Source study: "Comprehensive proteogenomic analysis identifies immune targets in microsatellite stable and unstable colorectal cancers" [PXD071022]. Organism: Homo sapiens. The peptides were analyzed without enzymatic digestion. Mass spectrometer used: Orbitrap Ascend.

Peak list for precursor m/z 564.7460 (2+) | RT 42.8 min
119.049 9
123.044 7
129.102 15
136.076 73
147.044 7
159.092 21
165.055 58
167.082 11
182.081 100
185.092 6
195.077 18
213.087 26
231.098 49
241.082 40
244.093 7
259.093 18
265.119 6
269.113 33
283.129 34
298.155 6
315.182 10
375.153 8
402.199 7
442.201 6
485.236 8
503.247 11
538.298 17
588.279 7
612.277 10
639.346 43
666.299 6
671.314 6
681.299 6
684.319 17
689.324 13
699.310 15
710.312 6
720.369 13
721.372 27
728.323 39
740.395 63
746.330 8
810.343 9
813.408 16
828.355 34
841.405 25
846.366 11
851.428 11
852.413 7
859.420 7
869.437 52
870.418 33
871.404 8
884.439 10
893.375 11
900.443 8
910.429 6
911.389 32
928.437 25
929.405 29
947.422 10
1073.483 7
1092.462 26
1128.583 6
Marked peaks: y1 = 182.081; y2 = 283.129; y6 = 684.319; b2 = 259.093; b7 = 846.366; b8 = 947.422; y2-18 = 265.119; b2-18 = 241.082; b5-18 = 612.277; b6-18 = 699.310; b7-18 = 828.355; b8-18 = 929.405; a2 = 231.098; int. GSET = 375.153; int. KGSE = 402.199; imm(Y) = 136.076; imm(W) = 159.092
Best match: EEWKGSETY
Match probability: 0.99
Mods: none
Chemical formula: C50H69N11O19
Theoretical neutral mass: 1127.4771 Da
Mass error: +0.3 ppm
Matched intensity: 38%
Cleavages seen: 4 of 8
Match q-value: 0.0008
Protein's organism: Homo sapiens
Measured neutral mass: 1127.477 Da
Order taken from the database: K4-E7
Probably mixed in: EEETTRISY, 2+, precursor 564.26. Ions: y2 = 269.113; y4 = 538.298; y5 = 639.346; y6 = 740.395; b6 = 746.330; b7 = 859.420; y7 = 869.437